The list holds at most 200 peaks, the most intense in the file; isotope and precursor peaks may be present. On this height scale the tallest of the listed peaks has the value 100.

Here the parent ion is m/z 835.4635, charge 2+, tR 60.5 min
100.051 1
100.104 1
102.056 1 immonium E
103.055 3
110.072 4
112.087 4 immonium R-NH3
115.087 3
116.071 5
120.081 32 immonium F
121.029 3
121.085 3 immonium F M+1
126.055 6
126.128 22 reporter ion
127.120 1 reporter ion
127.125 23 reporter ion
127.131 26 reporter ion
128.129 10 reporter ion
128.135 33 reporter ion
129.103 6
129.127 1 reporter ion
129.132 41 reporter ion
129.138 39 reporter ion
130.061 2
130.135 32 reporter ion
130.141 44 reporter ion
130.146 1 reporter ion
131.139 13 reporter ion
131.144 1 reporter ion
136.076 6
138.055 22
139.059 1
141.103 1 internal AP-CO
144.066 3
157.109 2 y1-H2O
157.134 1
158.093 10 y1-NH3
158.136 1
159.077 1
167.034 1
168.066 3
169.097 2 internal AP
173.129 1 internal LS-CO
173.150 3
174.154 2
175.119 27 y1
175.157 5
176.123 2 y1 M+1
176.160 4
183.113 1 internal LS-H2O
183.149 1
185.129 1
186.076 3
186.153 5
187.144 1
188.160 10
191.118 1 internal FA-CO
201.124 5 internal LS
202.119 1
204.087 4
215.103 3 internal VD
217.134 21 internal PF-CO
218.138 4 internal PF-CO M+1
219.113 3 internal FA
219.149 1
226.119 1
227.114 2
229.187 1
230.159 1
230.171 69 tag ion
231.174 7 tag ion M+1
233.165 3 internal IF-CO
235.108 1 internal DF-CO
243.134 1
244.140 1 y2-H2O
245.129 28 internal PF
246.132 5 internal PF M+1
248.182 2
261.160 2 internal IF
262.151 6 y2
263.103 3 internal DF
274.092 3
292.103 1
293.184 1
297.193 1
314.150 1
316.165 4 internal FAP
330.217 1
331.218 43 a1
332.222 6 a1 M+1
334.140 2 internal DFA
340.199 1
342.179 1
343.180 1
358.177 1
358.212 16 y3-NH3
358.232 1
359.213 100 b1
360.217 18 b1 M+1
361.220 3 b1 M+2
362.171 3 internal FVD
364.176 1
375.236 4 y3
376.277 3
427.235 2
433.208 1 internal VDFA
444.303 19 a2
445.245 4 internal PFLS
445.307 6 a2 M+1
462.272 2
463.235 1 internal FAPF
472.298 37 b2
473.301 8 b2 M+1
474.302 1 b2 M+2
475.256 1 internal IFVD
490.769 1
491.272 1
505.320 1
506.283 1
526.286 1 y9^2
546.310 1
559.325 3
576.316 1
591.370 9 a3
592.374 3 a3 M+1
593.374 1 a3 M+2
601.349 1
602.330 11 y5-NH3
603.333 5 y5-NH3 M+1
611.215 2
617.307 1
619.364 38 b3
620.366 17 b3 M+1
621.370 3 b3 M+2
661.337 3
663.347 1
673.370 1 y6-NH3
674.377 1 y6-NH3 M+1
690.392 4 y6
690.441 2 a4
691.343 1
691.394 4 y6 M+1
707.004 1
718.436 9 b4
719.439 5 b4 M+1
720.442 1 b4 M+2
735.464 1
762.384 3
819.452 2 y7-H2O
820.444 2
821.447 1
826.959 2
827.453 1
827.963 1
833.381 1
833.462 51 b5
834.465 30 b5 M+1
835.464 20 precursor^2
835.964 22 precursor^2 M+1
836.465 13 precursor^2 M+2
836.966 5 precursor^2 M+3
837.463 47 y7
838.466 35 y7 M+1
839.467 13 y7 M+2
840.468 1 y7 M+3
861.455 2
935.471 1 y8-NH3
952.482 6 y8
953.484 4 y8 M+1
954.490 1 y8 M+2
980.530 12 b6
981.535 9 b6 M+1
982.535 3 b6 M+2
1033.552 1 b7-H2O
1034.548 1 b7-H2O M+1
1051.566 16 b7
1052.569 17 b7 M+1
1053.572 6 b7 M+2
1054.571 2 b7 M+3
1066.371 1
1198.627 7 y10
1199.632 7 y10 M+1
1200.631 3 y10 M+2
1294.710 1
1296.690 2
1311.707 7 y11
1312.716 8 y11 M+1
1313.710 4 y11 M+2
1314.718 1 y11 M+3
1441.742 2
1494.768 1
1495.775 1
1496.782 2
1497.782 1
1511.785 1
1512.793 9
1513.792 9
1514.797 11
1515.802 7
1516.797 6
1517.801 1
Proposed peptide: (tmt)-EIFVDFAPFLSR
Certainty: 99%
Runners-up: nothing close
Chemical formula: C78[13C]4H121N16[15N]O20 | Calculated monoisotopic mass: 1668.9078 Da | Precursor mass error: +2.8 ppm | Backbone bonds with an ion: 10 of 11 | Residues whose order the peaks leave open: P8-F9

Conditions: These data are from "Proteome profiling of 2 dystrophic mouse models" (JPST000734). The sample comes from Mus musculus. The sample: strain: C57BL/6 background; material: tibialis anterior muscle; health: mixed: healthy and Duchenne muscular dystrophy models; multiplexed genotypes: wild type, mdx, mdx52 (3 mice each); fraction: IEF fraction 33. Digestion was done with trypsin. Which instrument and fragmentation? Q Exactive and HCD.